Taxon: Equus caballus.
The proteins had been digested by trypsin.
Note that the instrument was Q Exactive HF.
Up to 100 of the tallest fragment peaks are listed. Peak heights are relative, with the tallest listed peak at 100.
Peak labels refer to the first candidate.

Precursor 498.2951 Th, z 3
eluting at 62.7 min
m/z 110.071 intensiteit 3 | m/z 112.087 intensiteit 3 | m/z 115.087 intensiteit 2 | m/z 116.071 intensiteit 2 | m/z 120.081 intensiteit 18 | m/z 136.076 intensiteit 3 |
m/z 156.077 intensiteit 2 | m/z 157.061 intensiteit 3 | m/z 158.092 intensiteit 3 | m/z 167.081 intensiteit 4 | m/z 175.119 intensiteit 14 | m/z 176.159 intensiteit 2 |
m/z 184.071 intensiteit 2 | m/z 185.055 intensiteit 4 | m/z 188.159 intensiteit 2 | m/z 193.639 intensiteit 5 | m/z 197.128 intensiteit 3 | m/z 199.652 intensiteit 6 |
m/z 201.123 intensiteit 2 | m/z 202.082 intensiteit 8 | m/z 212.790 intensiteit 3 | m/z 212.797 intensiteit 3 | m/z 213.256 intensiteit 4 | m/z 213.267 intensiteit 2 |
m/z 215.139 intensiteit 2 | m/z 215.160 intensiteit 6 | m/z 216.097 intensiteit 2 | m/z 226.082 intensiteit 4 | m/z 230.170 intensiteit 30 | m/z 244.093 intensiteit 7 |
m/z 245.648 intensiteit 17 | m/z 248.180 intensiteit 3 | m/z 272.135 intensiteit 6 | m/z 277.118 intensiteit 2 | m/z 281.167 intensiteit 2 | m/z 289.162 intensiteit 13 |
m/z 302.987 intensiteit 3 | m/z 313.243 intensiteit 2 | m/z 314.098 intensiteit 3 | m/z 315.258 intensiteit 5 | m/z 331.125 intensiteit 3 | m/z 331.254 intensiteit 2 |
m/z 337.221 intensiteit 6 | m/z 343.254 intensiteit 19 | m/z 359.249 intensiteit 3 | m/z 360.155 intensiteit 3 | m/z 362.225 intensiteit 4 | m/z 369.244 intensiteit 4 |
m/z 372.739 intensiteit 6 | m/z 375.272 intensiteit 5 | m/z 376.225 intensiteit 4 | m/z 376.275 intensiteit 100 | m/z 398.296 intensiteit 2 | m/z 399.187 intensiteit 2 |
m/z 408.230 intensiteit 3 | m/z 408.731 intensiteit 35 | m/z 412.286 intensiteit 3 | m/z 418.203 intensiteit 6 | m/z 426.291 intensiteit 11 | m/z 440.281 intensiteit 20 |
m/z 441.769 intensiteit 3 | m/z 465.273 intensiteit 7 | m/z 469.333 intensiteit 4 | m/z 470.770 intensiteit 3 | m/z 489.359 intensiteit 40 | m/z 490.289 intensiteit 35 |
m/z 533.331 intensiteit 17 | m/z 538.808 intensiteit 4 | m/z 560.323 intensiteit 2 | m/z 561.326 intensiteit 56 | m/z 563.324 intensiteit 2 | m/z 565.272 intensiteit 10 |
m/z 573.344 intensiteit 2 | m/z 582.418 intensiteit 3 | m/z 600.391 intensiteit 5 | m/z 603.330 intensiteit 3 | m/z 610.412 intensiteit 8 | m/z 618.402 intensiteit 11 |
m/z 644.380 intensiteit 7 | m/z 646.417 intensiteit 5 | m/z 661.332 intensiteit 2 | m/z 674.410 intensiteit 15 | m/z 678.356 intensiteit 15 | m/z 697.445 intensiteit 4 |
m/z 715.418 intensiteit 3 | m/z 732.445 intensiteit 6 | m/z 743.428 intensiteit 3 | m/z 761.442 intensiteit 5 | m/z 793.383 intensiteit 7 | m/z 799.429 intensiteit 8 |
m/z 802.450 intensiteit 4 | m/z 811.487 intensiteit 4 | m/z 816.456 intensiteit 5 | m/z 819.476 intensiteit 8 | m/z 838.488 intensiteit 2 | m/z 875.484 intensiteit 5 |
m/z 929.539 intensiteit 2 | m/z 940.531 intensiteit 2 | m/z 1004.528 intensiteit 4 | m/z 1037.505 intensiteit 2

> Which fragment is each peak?
int. SN-H2O 184.07 | int. LS 201.12 | int. SN 202.08 | int. NE-CO 216.10 | int. NE-H2O 226.08 | tag ion 230.17 | int. NE 244.09 | a_1 315.26 | int. SNE 331.13 | b_1 343.25 | y_1-NH3 359.25 | y_1 376.28 | b_2-CH4SO 426.29 | y_2 489.36 | b_2 490.29 | a_3 533.33 | b_3 561.33 | y_3-H2O 600.39 | b_4-CH4SO 610.41 | y_3 618.40 | a_4 646.42 | b_4 674.41 | b_5-CH4SO 697.45 | y_4-NH3 715.42 | y_4 732.45 | b_5-H2O 743.43 | b_5 761.44 | y_5-NH3 802.45 | b_6-CH4SO 811.49 | y_5 819.48 | b_6 875.48 | b_7-CH4SO 940.53 | b_7 1004.53

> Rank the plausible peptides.
(+229.16)-LM(+15.99)ALSNEIK(+229.16) (99%)
Probably co-isolated: (+229.16)-RAPFDLFENR, charge 3, m/z 498.60; its peaks: y_1 175.12 | y_2 289.16 | y_3 418.20 | y_4 565.27 | y_5 678.36 | y_6 793.38 | b_5 816.46 | b_6 929.54 | y_8 1037.51